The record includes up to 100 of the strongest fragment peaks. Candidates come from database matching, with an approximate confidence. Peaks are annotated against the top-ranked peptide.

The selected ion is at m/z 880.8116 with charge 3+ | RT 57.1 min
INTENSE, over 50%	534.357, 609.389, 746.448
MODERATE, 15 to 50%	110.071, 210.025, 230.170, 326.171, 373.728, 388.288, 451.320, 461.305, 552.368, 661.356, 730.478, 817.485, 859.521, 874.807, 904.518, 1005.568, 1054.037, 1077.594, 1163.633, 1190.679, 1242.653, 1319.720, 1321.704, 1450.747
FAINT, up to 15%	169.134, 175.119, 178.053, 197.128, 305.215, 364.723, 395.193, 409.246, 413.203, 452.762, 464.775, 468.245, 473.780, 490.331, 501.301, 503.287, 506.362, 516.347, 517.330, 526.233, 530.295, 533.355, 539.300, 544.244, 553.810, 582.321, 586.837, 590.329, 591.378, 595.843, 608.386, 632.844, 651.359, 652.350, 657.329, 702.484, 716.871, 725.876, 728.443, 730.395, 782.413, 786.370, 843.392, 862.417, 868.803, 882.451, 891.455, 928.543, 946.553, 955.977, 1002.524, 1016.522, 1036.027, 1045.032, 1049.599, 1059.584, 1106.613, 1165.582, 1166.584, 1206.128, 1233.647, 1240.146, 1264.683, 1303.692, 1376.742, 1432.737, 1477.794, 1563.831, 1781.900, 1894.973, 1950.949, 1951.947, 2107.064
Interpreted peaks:
110.071	Imm-H
169.134	int(PV-CO)
197.128	int(PV)
305.215	intact tag
326.171	int(PVE)
364.723	y4-H2O^2
373.728	y4^2
409.246	y5^2
413.203	int(PVES)
451.320	y1
452.762	y6^2
464.775	b6-H2O^2
473.780	b6^2
503.287	y7^2
506.362	a2
516.347	b2-H2O
517.330	b2-NH3
530.295	b7-H2O^2
534.357	b2
539.300	b7^2
544.244	int(PVESM)
552.368	y2
553.810	y8^2
582.321	y9^2
586.837	b8-H2O^2
591.378	y3-H2O
595.843	b8^2
609.389	y3
632.844	y10^2
651.359	b9-H2O^2
652.350	y11-H2O^2
657.329	int(PVESML)
661.356	y11^2
702.484	a4
716.871	y12-H2O^2
725.876	y12^2
728.443	y4-H2O
730.395	b11-H2O^2
730.478	b4
746.448	y4
782.413	y13^2
817.485	y5
859.521	b5
874.807	prec-H2O^3
882.451	y15-H2O^2
891.455	y15^2
904.518	y6
928.543	b6-H2O
946.553	b6
955.977	y16^2
1005.568	y7
1016.522	b17^2
1036.027	b18-H2O^2
1045.032	b18^2
1049.599	a7
1054.037	y18^2
1059.584	b7-H2O
1077.594	b7
1106.613	y8
1163.633	y9
1190.679	b8
1264.683	y10
1303.692	y11-H2O
1319.720	b9
1321.704	y11
1376.742	b10
1432.737	y12-H2O
1450.747	y12
1477.794	b11
1563.831	y13
1781.900	y15
1894.973	b16
2107.064	y18
Suggested sequence: TK[+304.2071]PVESMLEGTGTTSAHGTK[+304.2071] 0.99
Mods: a TMTpro tag on K2 and a TMTpro tag on K20 | Chemical formula: C100[13C]14H192N26[15N]4O38S | Precursor mass error: +1.7 ppm | Intensity explained: 80% | Cleavages seen: 17 of 19 | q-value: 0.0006 | Protein match: Solute carrier family 7 member 14 (Slc7a14, Q8BXR1) | Organism: Mus musculus

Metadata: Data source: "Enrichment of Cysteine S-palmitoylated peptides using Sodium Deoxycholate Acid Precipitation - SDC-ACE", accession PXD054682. Species listed for the study: Acyrthosiphon pisum and Mus musculus. Sample conditions: material: tissue membrane protein fraction (pooled TMT mix of six tissues); tmt channels: kidney, heart, brain, liver, brown adipose tissue, white adipose tissue (2 replicates each), tissue mixture; extract: SDC-ACE enriched de-palmitoylated peptides; method: TMTpro labelling, high pH RP fractionation, Orbitrap Exploris 480, HCD; fraction: high pH fraction 04. Peptides were generated by digestion with trypsin. Which fragmentation method? HCD.